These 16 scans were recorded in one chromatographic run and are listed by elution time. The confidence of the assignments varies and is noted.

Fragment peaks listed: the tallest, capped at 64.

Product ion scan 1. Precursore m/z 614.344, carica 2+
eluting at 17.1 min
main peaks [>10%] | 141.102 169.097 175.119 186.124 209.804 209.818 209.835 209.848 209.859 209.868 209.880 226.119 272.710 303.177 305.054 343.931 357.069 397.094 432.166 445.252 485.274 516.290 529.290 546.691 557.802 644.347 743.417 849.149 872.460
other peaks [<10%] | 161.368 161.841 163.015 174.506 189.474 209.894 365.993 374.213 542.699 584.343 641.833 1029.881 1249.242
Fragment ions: 175.119: y1, 374.213: y3, 445.252: y4, 516.290: y5, 644.347: y6, 743.417: y7, 872.460: y8, 529.290: y9^2+, 557.802: y10^2+, 485.274: b4, 584.343: b5
Assignment: LGK[Carbamidomethyl]EVQAAQAR - 0.70; other - 0.30

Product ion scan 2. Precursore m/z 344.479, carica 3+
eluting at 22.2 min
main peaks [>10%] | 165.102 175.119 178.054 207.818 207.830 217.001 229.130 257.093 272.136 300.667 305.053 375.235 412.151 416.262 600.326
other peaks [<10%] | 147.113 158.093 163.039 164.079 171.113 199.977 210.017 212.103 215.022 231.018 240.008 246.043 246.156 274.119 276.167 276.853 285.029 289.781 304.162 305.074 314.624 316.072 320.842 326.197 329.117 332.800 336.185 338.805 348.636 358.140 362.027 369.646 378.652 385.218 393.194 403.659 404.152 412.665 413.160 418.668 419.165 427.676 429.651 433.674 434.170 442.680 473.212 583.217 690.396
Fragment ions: 175.119: y1, 329.117: y5^2+, 378.652: y6^2+, 442.680: y7^2+, 158.093: y1-17, 272.136: y2-17, 473.212: y4-17, 369.646: y6-18^2+, 433.674: y7-18^2+, 434.170: y7-17^2+, 338.805: precursor-17^3+
Assignment: FQVENSNR + a calcium ion in place of two protons (+37.947 Da) (site open) - 0.90

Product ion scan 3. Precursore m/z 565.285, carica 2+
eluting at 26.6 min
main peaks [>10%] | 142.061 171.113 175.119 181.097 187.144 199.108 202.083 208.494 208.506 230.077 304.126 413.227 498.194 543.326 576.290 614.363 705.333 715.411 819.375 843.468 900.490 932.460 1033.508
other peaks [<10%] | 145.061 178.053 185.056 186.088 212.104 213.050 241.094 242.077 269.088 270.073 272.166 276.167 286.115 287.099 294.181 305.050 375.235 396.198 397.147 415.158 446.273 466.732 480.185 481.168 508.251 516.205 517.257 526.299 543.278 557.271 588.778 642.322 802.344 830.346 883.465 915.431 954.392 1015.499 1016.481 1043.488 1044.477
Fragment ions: 175.119: y1, 375.235: y3, 446.273: y4, 543.326: y5, 272.166: y5^2+, 614.363: y6, 715.411: y7, 843.468: y8, 900.490: y9, 230.077: b2, 287.099: b3, 415.158: b4, 516.205: b5, 526.299: y5-17, 883.465: y9-17, 269.088: b3-18, 397.147: b4-18, 498.194: b5-18, 145.061: a1, 202.083: a2, 186.088: int(GQ)
Assignment: [Carbamidomethyl]-DGGQTAPASIR - 0.40; D[Carbamidomethyl]GGQTAPASIR - 0.20; other - 0.40
The site of the modification is ambiguous.

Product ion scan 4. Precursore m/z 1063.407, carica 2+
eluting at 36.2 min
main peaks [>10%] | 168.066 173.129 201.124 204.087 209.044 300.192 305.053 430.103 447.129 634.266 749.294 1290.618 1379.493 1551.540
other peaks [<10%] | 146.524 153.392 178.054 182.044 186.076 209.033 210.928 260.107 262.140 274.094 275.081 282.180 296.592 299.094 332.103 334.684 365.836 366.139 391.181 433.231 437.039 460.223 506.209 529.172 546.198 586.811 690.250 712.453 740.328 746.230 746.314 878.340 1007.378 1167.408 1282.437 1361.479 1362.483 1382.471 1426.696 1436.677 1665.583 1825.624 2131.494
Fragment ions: 262.140: y2, 391.181: y3, 506.209: y4, 634.266: y6, 749.294: y7, 878.340: y8, 1007.378: y9, 1167.408: y10, 1282.437: y11, 1379.493: y12, 690.250: y12^2+, 1551.540: y14, 1665.583: y15, 1825.624: y16, 201.124: b2, 300.192: b3, 460.223: b4, 746.314: b7, 1361.479: y12-18, 282.180: b3-18, 173.129: a2, 260.107: int(VC[Carbamidomethyl]), 275.081: int(C[Carbamidomethyl]N), 332.103: int(C[Carbamidomethyl]NG), 447.129: int(C[Carbamidomethyl]NGD), 746.230: int(PDC[Carbamidomethyl]EED), 1362.483: y12-18 isotope
Assignment: SLVC[Carbamidomethyl]NGDPDC[Carbamidomethyl]EEDGADEDK selected as M+1 - 0.99

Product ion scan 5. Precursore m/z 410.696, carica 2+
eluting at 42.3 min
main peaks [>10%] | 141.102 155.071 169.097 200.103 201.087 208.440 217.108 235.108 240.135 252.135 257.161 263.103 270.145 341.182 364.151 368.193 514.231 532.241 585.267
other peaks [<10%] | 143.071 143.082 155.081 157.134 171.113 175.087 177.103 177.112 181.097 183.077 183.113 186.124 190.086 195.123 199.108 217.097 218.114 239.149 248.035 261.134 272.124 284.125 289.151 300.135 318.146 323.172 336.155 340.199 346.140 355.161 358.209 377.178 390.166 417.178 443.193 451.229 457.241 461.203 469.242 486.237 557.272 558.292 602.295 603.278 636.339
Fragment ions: 218.114: y2, 289.151: y3, 457.241: y5, 558.292: y6, 263.103: b2, 364.151: b3, 461.203: b4, 532.241: b5, 603.278: b6, 200.103: y2-18, 201.087: y2-17, 272.124: y3-17, 346.140: b3-18, 443.193: b4-18, 514.231: b5-18, 585.267: b6-18, 235.108: a2, 336.155: a3, 141.102: int(PA-28), 143.082: int(AA), 169.097: int(PA), 171.113: int(TP-28), 181.097: int(TP-18), 199.108: int(TP), 240.135: int(PAA), 252.135: int(TPA-18), 270.145: int(TPA), 341.182: int(TPAA), 368.193: int(PAAQ)
Assignment: DFTPAAQA - 0.95

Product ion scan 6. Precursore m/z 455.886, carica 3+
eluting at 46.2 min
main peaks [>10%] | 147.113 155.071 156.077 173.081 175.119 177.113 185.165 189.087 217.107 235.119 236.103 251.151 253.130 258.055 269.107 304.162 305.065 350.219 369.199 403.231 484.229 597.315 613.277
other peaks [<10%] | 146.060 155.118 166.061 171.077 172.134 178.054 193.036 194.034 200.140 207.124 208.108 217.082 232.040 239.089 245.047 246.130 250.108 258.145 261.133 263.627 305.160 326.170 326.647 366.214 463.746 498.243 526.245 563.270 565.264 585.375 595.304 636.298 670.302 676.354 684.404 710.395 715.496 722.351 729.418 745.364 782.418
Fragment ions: 156.077: y1, 253.130: y2, 366.214: y3, 526.245: y4, 263.627: y4^2+, 613.277: y5, 670.302: y6, 350.219: b3, 595.304: b5, 235.119: y2-18, 326.647: y6-18^2+, 185.165: a2
Assignment: VLHMNTGSC[Carbamidomethyl]LPH - 0.99

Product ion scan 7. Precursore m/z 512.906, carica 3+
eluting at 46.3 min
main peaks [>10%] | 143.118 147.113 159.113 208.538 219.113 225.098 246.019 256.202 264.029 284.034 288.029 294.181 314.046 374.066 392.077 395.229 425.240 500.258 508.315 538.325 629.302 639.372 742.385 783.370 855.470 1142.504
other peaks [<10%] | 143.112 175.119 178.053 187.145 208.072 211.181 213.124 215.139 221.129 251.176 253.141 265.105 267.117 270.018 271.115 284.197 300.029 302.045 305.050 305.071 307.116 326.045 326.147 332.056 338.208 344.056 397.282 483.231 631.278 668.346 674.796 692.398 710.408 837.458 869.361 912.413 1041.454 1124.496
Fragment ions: 147.113: y1, 294.181: y2, 395.229: y3, 508.315: y4, 668.346: y5, 783.370: y6, 912.413: y7, 1041.454: y8, 1142.504: y9, 869.361: b7, 1124.496: y9-18, 631.278: y10-18^2+, 674.796: y11-18^2+, 143.118: a1, 326.147: int(SHT)
Assignment: [Carbamidomethyl]-ISHTEEDC[Carbamidomethyl]LTFK - 0.40; ISH[Carbamidomethyl]TEEDC[Carbamidomethyl]LTFK - 0.30; other - 0.30
The site of the modification is ambiguous.

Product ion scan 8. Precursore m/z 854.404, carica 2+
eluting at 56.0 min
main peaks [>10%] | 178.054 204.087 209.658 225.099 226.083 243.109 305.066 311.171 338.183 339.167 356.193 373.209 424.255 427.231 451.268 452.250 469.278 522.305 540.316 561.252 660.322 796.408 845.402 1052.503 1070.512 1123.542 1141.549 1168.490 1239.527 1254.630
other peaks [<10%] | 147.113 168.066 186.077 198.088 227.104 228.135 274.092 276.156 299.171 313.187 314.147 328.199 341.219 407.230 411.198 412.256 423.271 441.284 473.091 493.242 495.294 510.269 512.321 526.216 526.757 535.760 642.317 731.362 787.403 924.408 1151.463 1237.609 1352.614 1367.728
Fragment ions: 147.113: y1, 276.156: y2, 1168.490: y10, 1239.527: y11, 1352.614: y12, 243.109: b2, 356.193: b3, 469.278: b4, 540.316: b5, 561.252: y5-98, 660.322: y6-98, 731.362: y7-98, 1070.512: y10-98, 1151.463: y10-17, 535.760: y10-98^2+, 1141.549: y11-98, 1254.630: y12-98, 1367.728: y13-98, 225.099: b2-18, 226.083: b2-17, 338.183: b3-18, 339.167: b3-17, 451.268: b4-18, 452.250: b4-17, 522.305: b5-18, 328.199: a3, 441.284: a4, 512.321: a5, 845.402: precursor-18^2+, 228.135: int(NL), 314.147: int(QNA), 341.219: int(NLL), 411.198: int(APQN), 412.256: int(NLLA), 510.269: int(PQNAV)
Assignment: QNLLAPQNAVSS[Phospho]EEK - 0.55; QNLLAPQNAVS[Phospho]SEEK - 0.40
The site of the modification is ambiguous.

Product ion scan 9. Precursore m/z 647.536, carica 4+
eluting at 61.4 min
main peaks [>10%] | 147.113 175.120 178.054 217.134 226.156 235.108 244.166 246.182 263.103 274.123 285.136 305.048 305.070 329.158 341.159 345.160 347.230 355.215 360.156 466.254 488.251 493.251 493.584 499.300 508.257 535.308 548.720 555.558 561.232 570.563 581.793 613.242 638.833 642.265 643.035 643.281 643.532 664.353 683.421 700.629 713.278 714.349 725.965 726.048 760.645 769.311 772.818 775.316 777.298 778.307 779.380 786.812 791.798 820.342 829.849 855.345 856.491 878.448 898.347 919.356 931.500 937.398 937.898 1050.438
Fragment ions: 147.113: y1, 246.182: y2, 347.230: y3, 535.308: y5, 664.353: y6, 779.380: y7, 878.448: y8, 508.257: y9^2+, 581.793: y10^2+, 829.849: y14^2+, 937.398: y16^2+, 1050.438: y18^2+, 700.629: y18^3+, 820.342: y21^3+, 226.156: b2, 488.251: b4, 714.349: b6, 613.242: b10^2+, 713.278: b12^2+, 786.812: b13^2+, 855.345: b14^2+, 570.563: b14^3+, 355.215: b3-18, 778.307: b13-17^2+, 643.035: precursor-18^4+, 643.281: precursor-17^4+, 235.108: int(FD-28), 263.103: int(FD), 285.136: int(FH), 360.156: int(PFD), 643.532: precursor-17^4+ isotope, 937.898: y16^2+ isotope
Assignment: KPFDPENTEEAEFHVDESTTVK and a calcium ion in place of two protons (+37.947 Da), position not fixed by the fragments - 0.90

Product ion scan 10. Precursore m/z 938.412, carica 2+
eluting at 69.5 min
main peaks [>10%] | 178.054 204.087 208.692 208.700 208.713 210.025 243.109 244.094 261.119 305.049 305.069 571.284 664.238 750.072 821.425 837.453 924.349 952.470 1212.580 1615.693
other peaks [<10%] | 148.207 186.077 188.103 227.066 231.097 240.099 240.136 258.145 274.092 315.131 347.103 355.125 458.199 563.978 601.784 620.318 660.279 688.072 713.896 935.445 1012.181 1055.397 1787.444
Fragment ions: 261.119: y2, 664.238: y6, 924.349: y8, 1055.397: y9, 458.199: b4, 571.284: b5, 821.425: b7, 952.470: b8, 1212.580: b10, 1615.693: b14, 243.109: y2-18, 244.094: y2-17, 935.445: b8-17, 188.103: a2, 315.131: int(GEQ), 347.103: int(C[Carbamidomethyl]GE)
Assignment: NTQNLLHMPYGC[Carbamidomethyl]GEQN - 0.90

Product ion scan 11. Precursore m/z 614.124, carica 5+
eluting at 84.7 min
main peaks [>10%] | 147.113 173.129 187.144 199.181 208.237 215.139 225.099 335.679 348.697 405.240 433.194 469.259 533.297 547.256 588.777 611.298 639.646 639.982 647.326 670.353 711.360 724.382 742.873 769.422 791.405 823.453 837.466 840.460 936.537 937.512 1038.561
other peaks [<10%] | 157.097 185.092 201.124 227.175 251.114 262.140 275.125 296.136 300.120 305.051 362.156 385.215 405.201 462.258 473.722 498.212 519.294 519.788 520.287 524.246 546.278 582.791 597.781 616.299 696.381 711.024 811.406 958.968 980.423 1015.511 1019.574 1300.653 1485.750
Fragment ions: 147.113: y1, 262.140: y2, 462.258: y4, 533.297: y5, 670.353: y6, 335.679: y6^2+, 769.422: y7, 385.215: y7^2+, 840.460: y8, 937.512: y9, 469.259: y9^2+, 1038.561: y10, 519.788: y10^2+, 1300.653: y12, 742.873: y14^2+, 811.406: y15^2+, 958.968: y18^2+, 639.646: y18^3+, 1015.511: y19^2+, 711.024: y20^3+, 227.175: b2, 611.298: b5, 724.382: b6, 837.466: b7, 936.537: b8, 519.294: b9^2+, 1019.574: b9-18, 199.181: a2, 157.097: int(P[Oxidation]A-28), 173.129: int(LS-28), 185.092: int(P[Oxidation]A), 187.144: int(TL-28), 201.124: int(LS), 215.139: int(TL), 225.099: int(SH), 251.114: int(HP[Oxidation]), 275.125: int(HH), 296.136: int(ASH), 300.120: int(P[Oxidation]AD), 362.156: int(SHH), 433.194: int(ASHH), 498.212: int(LSHC[Carbamidomethyl]), 520.287: y10^2+ isotope, 639.982: y18^3+ isotope
Assignment: LLSHC[Carbamidomethyl]LLVTLASHHP[Oxidation]ADFTPAVHASLDK - 0.70; other - 0.30

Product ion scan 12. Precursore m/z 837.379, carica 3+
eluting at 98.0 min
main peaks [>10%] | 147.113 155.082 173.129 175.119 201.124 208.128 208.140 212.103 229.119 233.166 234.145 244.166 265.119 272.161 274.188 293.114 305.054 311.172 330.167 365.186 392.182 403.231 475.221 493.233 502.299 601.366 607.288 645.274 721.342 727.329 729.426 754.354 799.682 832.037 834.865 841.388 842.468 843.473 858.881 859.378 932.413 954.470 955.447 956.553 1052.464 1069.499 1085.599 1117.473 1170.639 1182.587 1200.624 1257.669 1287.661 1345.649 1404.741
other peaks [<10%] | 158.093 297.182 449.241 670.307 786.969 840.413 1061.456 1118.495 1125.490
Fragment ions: none made
Assignment: unidentified

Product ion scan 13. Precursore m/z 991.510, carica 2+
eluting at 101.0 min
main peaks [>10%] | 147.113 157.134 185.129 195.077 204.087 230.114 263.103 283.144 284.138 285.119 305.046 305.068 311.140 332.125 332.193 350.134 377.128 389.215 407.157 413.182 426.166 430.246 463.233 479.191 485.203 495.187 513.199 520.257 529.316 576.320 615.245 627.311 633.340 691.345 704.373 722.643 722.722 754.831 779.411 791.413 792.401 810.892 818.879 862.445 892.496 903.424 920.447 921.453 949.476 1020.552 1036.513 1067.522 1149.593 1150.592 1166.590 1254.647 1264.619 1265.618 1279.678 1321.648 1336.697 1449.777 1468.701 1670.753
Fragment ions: 147.113: y1, 332.193: y3, 463.233: y4, 576.320: y5, 691.345: y6, 792.401: y7, 920.447: y8, 1067.522: y9, 1166.590: y10, 1279.678: y11, 1336.697: y12, 1449.777: y13, 230.114: b2, 903.424: y8-17, 413.182: b4-18, 627.311: b6-18, 921.453: y8 isotope
Assignment: TQSNTLGIVFQTDLMGQK selected as M+1 - 0.99

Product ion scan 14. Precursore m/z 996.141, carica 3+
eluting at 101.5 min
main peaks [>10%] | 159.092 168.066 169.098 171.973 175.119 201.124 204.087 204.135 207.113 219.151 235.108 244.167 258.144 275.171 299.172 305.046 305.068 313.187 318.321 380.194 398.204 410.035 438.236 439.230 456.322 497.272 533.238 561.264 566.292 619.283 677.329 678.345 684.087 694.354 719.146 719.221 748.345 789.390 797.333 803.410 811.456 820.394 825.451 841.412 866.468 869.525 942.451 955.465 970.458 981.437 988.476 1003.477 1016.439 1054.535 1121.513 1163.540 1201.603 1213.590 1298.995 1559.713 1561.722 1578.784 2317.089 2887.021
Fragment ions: 204.135: y2, 275.171: y3, 438.236: y4, 566.292: y5, 694.354: y6, 841.412: y7, 955.465: y8, 1054.535: y9, 1201.603: y10, 1559.713: y14, 258.144: b3, 678.345: b7, 970.458: b9, 677.329: y6-17, 398.204: b5-18, 497.272: b6-18
Assignment: GVTGTVYEYGANTIDGGEFVNFQQYAGK selected as M+1 - 0.90

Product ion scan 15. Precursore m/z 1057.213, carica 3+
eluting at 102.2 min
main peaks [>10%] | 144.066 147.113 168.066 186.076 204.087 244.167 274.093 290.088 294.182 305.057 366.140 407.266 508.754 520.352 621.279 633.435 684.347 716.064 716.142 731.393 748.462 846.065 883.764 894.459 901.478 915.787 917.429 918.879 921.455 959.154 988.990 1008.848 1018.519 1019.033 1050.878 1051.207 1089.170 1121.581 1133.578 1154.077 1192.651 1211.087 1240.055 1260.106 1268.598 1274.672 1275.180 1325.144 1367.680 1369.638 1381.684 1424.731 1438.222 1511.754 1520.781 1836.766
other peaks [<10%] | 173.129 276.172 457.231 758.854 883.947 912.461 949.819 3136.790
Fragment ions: 147.113: y1, 294.182: y2, 407.266: y3, 520.352: y4, 633.435: y5, 748.462: y6, 1192.651: y10, 901.478: y16^2+, 1018.519: y18^2+, 1274.672: y23^2+, 621.279: b4, 1133.578: b9, 1367.680: b11, 684.347: b11^2+, 988.990: b17^2+, 1211.087: b21^2+, 1268.598: b22^2+, 1325.144: b23^2+, 1381.684: b24^2+, 1438.222: b25^2+, 1511.754: b26^2+, 276.172: y2-18, 917.429: b7-18, 508.754: b8-18^2+, 1050.878: precursor-18^3+, 1051.207: precursor-17^3+, 457.231: int(DDLI), 1275.180: y23^2+ isotope
Assignment: RWYDVQSVVPHPGSRPDSLEDDLILFK selected as M+1 - 0.90

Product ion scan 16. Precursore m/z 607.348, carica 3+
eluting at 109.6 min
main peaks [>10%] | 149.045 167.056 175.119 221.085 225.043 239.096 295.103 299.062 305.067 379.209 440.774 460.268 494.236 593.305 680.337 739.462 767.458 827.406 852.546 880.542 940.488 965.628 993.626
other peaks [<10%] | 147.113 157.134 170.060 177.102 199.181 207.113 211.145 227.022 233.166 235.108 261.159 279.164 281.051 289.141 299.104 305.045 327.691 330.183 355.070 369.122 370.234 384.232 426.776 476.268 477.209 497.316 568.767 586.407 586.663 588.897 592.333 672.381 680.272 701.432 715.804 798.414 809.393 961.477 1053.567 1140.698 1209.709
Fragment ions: 175.119: y1, 379.209: y3, 494.236: y4, 593.305: y5, 680.337: y6, 827.406: y7, 940.488: y8, 1053.567: y9, 460.268: b4, 279.164: b5^2+, 327.691: b6^2+, 767.458: b7, 384.232: b7^2+, 880.542: b8, 440.774: b8^2+, 993.626: b9, 497.316: b9^2+, 1140.698: b10, 477.209: y4-17, 809.393: y7-18, 1209.709: b11-18, 177.102: a2, 739.462: a7, 852.546: a8, 965.628: a9, 207.113: int(FS-28), 211.145: int(PL), 233.166: int(IF-28), 235.108: int(FS), 261.159: int(IF)
Assignment: GFVRPPLIIFSVDGFR - 0.99

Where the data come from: The sample was obtained from Mus musculus. Sample conditions: material: cerebrospinal fluid. Digestion protease: trypsin. Spectra were recorded on Q Exactive HF using HCD fragmentation.